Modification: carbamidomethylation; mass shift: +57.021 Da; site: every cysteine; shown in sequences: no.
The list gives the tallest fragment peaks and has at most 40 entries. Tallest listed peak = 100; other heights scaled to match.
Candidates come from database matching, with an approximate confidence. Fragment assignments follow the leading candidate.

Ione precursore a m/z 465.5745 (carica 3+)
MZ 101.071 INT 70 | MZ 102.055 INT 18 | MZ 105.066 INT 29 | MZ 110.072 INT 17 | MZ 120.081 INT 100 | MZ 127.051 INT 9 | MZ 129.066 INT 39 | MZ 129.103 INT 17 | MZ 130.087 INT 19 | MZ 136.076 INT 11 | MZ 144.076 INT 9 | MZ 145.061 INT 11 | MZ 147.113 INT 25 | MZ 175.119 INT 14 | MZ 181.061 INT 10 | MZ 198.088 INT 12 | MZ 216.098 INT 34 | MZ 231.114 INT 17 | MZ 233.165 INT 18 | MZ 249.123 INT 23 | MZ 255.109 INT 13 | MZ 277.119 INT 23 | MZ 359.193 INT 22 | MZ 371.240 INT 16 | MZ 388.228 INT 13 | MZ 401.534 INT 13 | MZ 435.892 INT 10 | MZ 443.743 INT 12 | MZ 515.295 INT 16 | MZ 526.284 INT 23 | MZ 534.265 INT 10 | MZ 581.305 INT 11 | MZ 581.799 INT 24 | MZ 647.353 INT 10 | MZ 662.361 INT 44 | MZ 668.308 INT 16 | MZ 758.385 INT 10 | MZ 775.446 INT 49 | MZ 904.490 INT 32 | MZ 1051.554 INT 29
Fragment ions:
mz,ion
147.113,y1 +K
359.193,y3 +PD
515.295,y4 +R
662.361,y5 +F
775.446,y6 +L
388.228,y6 2+
904.490,y7 +E
1051.554,y8 +F
526.284,y8 2+
129.066,b2 +AG
216.098,b3 +S
129.103,y1-H2O
130.087,y1-NH3
443.743,y7-H2O 2+
581.305,y9-H2O 2+
581.799,y9-NH3 2+
198.088,b3-H2O
101.071,a2
127.051,GS-H2O internal
145.061,GS internal
249.123,FE-CO internal
277.119,FE internal
102.055,E immonium
120.081,F immonium
Candidates: {"AGSQFELFRPDK": "99%"}
Modifications: none | Mass error: +1.9 ppm | Backbone bonds with an ion: 9 of 11 | Order taken from the database: A1-G2, P10-D11

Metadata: The runs appear to be proteomic (1 µg total) injections of what may be sand samples, possibly extracted with acetic acid. They fall into two groups (e1 and e2) with three runs each. Cleavage enzyme: trypsin. Peptides were fragmented with HCD.